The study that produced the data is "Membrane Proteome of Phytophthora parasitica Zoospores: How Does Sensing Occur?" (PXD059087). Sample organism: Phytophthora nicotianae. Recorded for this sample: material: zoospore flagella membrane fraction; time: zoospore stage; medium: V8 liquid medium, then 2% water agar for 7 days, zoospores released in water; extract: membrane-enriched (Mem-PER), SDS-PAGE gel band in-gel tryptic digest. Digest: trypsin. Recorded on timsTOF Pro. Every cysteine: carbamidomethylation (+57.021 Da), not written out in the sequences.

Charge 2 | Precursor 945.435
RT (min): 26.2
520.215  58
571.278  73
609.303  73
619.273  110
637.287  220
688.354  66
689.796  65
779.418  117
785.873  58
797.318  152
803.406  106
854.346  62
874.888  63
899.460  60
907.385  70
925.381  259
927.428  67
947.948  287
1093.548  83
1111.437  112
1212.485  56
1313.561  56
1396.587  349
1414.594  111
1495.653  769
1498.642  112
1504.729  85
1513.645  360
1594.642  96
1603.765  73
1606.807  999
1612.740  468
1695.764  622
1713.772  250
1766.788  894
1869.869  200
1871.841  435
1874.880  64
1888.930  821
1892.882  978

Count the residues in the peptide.
19 residues.

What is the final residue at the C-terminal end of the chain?
S = serine.

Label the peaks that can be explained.
b5-H2O at 520.215 | b6-H2O at 619.273 | b6 at 637.287 | y8 at 779.418 | b7 at 797.318 | b8 at 854.346 | b9-H2O at 907.385 | b9 at 925.381 | y12 at 1093.548 | b11 at 1111.437 | b12 at 1212.485 | b13 at 1313.561 | b14-H2O at 1396.587 | b14 at 1414.594 | b15-H2O at 1495.653 | b15 at 1513.645 | b16 at 1612.740 | b17-H2O at 1695.764 | b17 at 1713.772 | b18-H2O at 1766.788

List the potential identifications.
TYSDAVCGAGETTTVVTAS - very high

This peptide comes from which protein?
Uncharacterized protein (AM587_10004340, A0A0W8CW84), residues 1130 to 1148; the same sequence is also encoded elsewhere (other genes: 3).

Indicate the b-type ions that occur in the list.
b6, b7, b8, b9, b11, b12, b13, b14, b15, b16 and b17.

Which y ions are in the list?
y8 and y12.

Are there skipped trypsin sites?
No site was missed.